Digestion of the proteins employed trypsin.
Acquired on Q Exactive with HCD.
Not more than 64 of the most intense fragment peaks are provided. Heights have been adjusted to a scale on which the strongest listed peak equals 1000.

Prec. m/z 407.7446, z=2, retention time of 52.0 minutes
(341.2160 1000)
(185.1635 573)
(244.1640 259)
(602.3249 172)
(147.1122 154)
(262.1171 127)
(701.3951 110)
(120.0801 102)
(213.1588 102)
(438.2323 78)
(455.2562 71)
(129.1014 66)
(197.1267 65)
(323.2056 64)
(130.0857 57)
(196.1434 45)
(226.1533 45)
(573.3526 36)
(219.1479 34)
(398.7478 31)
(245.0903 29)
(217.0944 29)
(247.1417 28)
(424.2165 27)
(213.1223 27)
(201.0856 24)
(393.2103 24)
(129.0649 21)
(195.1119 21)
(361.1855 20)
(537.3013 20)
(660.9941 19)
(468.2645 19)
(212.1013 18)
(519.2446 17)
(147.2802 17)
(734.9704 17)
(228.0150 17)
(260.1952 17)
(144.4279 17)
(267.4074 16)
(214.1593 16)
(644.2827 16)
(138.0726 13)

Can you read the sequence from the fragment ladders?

The 2+ precursor ion, m/z 407.7446, has neutral mass 813.475 Da.

y series, reading in from the C-terminus, initial value water plus a proton (19.018):
y1 147.1122: +128.0944 = K
y2 244.1640: +97.0518 = P
y3 341.2160: +97.0520 = P
y4 455.2562: +114.0402 = N
y5 602.3249: +147.0687 = F
y6 701.3951: +99.0702 = V
From: last y ion; to: whole peptide (MH+); difference: 113.09 = L/I

Peptide: IVFNPPK | calculated mass: 813.475 Da. Caveat: nothing in these steps tells L from I.

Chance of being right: 0.99
Ion assignments:
120.08  immonium F
129.10  y1-H2O
130.09  y1-NH3
147.11  y1
185.16  a2
195.11  internal-PP
212.10  internal-NP
213.16  b2
219.15  internal-VF-CO
226.15  y2-H2O
244.16  y2
247.14  internal-VF
262.12  internal-FN
323.21  y3-H2O
341.22  y3
361.19  internal-VFN
438.23  y4-NH3
455.26  y4
602.32  y5
701.40  y6